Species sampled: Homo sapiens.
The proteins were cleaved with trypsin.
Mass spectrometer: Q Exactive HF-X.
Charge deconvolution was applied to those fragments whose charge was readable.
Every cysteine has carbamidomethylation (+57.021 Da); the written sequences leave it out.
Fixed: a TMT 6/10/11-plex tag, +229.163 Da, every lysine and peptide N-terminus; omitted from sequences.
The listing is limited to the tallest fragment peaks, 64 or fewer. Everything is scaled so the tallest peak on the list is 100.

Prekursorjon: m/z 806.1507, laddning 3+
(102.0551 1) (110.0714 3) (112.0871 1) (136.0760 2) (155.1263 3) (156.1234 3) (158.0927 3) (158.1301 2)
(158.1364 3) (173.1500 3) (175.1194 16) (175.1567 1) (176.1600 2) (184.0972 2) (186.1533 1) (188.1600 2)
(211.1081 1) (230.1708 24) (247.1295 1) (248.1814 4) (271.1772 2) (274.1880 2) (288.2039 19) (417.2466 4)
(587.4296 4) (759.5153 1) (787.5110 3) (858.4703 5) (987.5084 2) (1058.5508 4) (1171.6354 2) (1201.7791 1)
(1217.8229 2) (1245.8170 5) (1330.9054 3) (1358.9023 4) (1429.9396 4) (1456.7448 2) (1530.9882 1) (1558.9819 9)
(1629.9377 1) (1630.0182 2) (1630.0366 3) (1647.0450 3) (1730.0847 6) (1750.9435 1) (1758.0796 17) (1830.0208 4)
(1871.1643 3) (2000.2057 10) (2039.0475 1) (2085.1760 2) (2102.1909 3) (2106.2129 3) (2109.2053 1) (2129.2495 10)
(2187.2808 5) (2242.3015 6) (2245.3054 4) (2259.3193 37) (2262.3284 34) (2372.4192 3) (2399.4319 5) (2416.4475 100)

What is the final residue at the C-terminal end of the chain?
R, arginine.

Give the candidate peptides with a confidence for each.
1) KAETKLAEAQIEELR: confident, 99%

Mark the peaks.
102.0551 → immonium E
112.0871 → immonium R-NH3
158.0927 → y1-NH3+
175.1194 → y1+
230.1708 → cleaved tag
271.1772 → y2-NH3+
288.2039 → y2+
417.2466 → y3+
587.4296 → b1+
759.5153 → a3+
787.5110 → b3+
858.4703 → y7+
987.5084 → y8+
1058.5508 → y9+
1171.6354 → y10+
1217.8229 → a5+
1245.8170 → b5+
1330.9054 → a6+
1358.9023 → b6+
1429.9396 → b7+
1530.9882 → a8+
1558.9819 → b8+
1629.9377 → y12+
1630.0182 → b9+
1730.0847 → a10+
1758.0796 → b10+
1830.0208 → y14+
1871.1643 → b11+
2000.2057 → b12+
2129.2495 → b13+
2416.4475 → p+